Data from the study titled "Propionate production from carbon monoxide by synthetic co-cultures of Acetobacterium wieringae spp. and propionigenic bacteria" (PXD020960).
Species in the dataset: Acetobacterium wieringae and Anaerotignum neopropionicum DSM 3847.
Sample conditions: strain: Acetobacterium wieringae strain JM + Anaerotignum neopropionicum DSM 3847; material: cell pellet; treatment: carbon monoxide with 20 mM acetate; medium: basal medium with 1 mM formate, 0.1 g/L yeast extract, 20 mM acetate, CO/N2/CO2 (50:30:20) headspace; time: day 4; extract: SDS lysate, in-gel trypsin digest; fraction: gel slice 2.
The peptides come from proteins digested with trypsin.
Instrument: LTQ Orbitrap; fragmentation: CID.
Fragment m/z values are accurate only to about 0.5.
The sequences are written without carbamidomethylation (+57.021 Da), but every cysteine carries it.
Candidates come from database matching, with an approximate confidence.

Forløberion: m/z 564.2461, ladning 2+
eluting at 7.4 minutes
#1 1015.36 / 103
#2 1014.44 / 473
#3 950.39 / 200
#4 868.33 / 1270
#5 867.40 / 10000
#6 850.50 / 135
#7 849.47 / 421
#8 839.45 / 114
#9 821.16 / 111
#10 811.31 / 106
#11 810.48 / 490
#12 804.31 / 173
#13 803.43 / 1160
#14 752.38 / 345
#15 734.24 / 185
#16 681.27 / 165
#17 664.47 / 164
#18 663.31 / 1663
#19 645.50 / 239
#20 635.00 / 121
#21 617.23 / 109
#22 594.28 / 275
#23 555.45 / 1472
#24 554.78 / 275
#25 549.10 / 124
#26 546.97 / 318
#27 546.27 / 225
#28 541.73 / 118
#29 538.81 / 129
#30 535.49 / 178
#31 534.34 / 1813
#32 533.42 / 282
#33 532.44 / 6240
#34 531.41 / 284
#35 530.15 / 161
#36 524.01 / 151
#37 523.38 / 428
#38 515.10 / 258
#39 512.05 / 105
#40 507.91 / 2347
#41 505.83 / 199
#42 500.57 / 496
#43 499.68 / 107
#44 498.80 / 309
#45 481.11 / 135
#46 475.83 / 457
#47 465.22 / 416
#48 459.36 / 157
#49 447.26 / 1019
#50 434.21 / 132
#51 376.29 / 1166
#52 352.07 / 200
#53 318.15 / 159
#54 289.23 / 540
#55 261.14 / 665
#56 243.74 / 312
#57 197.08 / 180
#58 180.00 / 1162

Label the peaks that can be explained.
261.14: b2, 289.23: y3, 376.29: y4, 447.26: y5, 465.22: b4, 498.80: y10-H2O++, 507.91: y10++, 534.34: y6, 535.49: y6 M+1, 555.45: prec-H2O++, 594.28: b5, 663.31: y7, 664.47: y7 M+1, 752.38: b7, 810.48: y8, 811.31: y8 M+1, 849.47: y9-H2O, 850.50: y9-H2O M+1, 867.40: y9, 868.33: y9 M+1, 1014.44: y10, 1015.36: y10 M+1

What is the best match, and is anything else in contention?
IM[Oxidation]GM[Oxidation]ESASGGR
Posterior probability: 99%